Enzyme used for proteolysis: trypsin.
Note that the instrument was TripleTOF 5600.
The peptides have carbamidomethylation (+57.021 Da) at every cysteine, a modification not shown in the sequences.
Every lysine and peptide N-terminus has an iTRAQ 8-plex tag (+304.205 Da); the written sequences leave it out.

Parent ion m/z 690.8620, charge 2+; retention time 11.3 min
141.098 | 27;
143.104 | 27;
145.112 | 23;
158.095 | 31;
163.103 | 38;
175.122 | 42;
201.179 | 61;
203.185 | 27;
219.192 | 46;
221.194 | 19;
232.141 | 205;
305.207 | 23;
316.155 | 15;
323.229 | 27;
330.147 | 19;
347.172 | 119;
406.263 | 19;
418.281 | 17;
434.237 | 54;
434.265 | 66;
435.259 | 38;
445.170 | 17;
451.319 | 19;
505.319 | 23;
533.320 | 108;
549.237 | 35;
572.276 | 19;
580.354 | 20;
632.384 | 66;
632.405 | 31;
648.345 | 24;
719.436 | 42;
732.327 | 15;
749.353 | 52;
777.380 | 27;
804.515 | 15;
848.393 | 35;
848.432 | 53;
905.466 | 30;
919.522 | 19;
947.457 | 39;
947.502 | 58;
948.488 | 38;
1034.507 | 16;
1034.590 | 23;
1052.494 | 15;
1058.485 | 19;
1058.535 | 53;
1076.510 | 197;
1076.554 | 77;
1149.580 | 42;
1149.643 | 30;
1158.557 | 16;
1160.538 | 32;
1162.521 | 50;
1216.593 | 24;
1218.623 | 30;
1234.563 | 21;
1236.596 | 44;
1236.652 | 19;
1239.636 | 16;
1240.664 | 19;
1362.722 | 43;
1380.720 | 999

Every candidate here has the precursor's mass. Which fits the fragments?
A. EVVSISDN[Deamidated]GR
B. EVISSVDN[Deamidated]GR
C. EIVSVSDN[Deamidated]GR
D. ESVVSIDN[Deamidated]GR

Option A: EVVSISDN[Deamidated]GR. Matched fragment ions of the b and y series: 10 for A, 6 for B, 6 for C and 6 for D.

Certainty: 0.99
Fragment ions:
232.141: y2
347.172: y3
533.320: b2
434.265: b1
632.384: b3
947.502: y9
848.432: y8
749.353: y7
1149.580: b8
175.122: y1
719.436: b4
549.237: y5
158.095: y1-NH3
1034.590: b7
505.319: a2
330.147: y3-NH3
406.263: a1
919.522: b6
445.170: y4-NH3
316.155: internal ISD
732.327: y7-NH3